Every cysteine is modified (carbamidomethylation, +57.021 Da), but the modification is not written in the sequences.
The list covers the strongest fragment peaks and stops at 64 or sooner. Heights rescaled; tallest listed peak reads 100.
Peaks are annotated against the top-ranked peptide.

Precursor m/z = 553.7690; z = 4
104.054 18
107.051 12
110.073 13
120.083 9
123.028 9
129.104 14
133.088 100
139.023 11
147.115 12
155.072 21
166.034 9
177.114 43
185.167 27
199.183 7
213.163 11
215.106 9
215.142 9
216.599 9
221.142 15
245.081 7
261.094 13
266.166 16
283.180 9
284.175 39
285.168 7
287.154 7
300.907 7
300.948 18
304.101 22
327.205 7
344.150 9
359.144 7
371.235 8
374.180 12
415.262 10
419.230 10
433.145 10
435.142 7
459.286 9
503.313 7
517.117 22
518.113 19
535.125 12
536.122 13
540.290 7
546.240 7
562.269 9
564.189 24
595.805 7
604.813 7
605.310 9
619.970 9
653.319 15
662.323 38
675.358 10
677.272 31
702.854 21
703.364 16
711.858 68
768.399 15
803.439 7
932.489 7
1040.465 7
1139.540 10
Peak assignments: 147.115 is y1 | 284.175 is y2 | 562.269 is y4 | 675.358 is y5 | 803.439 is y6 | 932.489 is y7 | 540.290 is y8(2+) | 604.813 is y9(2+) | 662.323 is y10(2+) | 711.858 is y11(2+) | 768.399 is y12(2+) | 304.101 is b3 | 435.142 is b4 | 564.189 is b5 | 677.272 is b6 | 129.104 is y1-18 | 266.166 is y2-18 | 595.805 is y9-18(2+) | 653.319 is y10-18(2+) | 702.854 is y11-18(2+) | 344.150 is VDE internal | 371.235 is EKL internal | 374.180 is MEL internal | 433.145 is GDME internal | 104.054 is imm M | 110.073 is imm H | 120.083 is imm F | 605.310 is y9(2+) iso1
Hits:
1) MGDMELIVDEFEKLYDHK (confidence 99%)
Mods: none
Molecular formula: C98H150N22O32S2
Matched intensity: 47%
Measured neutral mass: 2211.047 Da

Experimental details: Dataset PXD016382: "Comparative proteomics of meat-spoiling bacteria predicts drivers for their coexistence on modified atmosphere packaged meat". Sample conditions: material: bacterial cells; medium: meat simulation medium; time: exponential growth phase. The peptides come from proteins digested with trypsin. Spectra were acquired by HCD fragmentation; the instrument was Q Exactive HF-X.